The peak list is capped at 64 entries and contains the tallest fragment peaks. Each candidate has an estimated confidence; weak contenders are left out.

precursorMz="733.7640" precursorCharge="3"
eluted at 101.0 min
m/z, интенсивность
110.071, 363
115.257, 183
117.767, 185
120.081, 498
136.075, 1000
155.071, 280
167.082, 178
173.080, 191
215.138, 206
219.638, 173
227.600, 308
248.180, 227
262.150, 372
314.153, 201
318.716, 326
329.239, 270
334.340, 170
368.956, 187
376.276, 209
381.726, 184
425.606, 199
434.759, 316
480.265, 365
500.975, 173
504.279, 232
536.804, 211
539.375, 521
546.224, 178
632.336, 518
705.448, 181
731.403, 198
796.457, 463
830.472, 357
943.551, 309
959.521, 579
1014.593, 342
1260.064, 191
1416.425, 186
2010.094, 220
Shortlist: {"[TMT6plex]-VPIPC[Carbamidomethyl]YLIALVVGALESR": "very high"}
Chemical formula: C99[13C]4H172N23[15N]O26S
Theoretical neutral mass: 2198.2700 Da
Cleavages seen: 11 of 17
From protein: Leukotriene A-4 hydrolase (Lta4h, P24527)
Position in protein: 196-213
Precursor neutral mass: 2198.270 Da
Order taken from the database: P2-I3, P4-C5, G13-A14, L15-E16, S17-R18
Marked peaks:
| m/z | ion |
|---|---|
| 136.075 | immonium Y |
| 959.521 | b6 |
| 539.375 | b3 |
| 632.336 | y6 |
| 796.457 | b5 |
| 262.150 | y2 |
| 830.472 | y8 |
| 1014.593 | y10 |
| 943.551 | y9 |
| 329.239 | b1 |
| 504.279 | y4 |
| 731.403 | y7 |

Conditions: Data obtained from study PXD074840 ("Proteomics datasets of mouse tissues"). In terms of species, the sample is from Mus musculus. Experimental condition: strain: C57BL/6N; sex: male and female mixed in TMT set. Enzymatic digestion was performed using trypsin. Precursors were fragmented using HCD; instrument: Orbitrap Exploris 240.